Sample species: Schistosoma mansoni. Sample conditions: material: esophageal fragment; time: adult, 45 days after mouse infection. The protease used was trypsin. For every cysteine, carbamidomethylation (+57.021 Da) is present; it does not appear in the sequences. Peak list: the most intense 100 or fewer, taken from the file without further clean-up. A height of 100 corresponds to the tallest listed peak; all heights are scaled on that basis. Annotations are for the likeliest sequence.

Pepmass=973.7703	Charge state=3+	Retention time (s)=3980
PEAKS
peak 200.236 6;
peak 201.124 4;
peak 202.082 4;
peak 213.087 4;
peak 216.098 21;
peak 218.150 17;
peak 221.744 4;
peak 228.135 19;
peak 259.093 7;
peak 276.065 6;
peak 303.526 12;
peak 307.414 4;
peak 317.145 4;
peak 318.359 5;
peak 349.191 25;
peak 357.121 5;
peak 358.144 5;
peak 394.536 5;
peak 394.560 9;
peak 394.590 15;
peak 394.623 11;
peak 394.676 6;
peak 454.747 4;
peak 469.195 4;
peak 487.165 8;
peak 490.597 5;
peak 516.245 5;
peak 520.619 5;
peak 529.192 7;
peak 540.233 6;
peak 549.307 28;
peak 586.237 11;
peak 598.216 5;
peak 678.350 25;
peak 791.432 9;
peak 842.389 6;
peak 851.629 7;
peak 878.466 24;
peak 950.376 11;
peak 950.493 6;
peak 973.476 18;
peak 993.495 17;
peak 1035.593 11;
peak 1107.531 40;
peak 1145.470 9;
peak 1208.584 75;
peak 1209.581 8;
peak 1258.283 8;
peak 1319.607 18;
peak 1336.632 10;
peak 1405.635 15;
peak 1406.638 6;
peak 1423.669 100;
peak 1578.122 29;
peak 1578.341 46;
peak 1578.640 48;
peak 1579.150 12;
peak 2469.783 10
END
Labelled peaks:
201.124 → y2-NH3
202.082 → internal-NS
216.098 → internal-SQ
218.150 → y2
228.135 → b2
276.065 → internal-DC
317.145 → internal-SQT
349.191 → y3
516.245 → b5
549.307 → y5
678.350 → y6
791.432 → y7
878.466 → y8
993.495 → y9
1107.531 → y10
1208.584 → y11
1209.581 → y11 13C
1319.607 → y12-NH3
1336.632 → y12
1423.669 → y13
Top candidate: INSNSQETSDCFISQTNDSLESLMAK
Chance of being right: 99%
Not ruled out: none in contention
Modified residues: only the fixed ones
Chemical formula: C118H191N33O49S2
Monoisotopic mass: 2918.2910 Da
Backbone bonds with an ion: 13 of 25
Protein: Ubiquitin-like modifier-activating enzyme 5 (G4VPP3)
Observed mass: 2918.289 Da
Stretches of unproven order: I1-N2, S3-S5, Q6-I13, S22-L23, A25-K26